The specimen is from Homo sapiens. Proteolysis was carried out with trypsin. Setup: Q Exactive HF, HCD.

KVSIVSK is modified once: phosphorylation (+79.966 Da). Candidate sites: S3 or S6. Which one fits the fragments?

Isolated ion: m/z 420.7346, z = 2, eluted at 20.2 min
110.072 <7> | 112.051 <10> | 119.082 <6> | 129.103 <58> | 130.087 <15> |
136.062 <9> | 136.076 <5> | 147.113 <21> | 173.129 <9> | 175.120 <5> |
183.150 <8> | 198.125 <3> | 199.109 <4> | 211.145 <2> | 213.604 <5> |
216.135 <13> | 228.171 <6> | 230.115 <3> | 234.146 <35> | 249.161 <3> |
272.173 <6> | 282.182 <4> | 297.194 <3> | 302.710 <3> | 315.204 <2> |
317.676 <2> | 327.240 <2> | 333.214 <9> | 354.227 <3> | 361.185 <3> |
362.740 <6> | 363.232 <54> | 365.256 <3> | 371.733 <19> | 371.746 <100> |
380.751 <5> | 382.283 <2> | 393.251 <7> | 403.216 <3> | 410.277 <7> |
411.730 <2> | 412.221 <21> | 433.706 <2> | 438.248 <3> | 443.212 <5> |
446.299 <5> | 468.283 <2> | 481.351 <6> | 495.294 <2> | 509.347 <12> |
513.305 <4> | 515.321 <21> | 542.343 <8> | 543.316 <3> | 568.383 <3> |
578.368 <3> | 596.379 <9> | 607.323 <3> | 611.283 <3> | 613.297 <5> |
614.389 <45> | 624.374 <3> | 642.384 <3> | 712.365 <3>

The fragment evidence, y2+ at 234.146, y3+ at 333.214 and y4+ at 446.299, agrees with S3 but not with S6. The site is S3, that is, KVS[Phospho]IVSK.

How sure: 99%
Peaks accounted for: 129.103 [y1-H2O+], 130.087 [y1-NH3+], 147.113 [y1+], 211.145 [b2-NH3+], 216.135 [y2-H2O+], 228.171 [b2+], 234.146 [y2+], 297.194 [b3-H3PO4+], 315.204 [y3-H2O+], 333.214 [y3+], 371.746 [precursor-H3PO4++], 410.277 [b4-H3PO4+], 411.730 [precursor-H2O++], 412.221 [precursor-NH3++], 446.299 [y4+], 509.347 [b5-H3PO4+], 515.321 [y5-H3PO4+], 596.379 [b6-H3PO4+], 607.323 [b5+], 613.297 [y5+], 614.389 [y6-H3PO4+], 712.365 [y6+]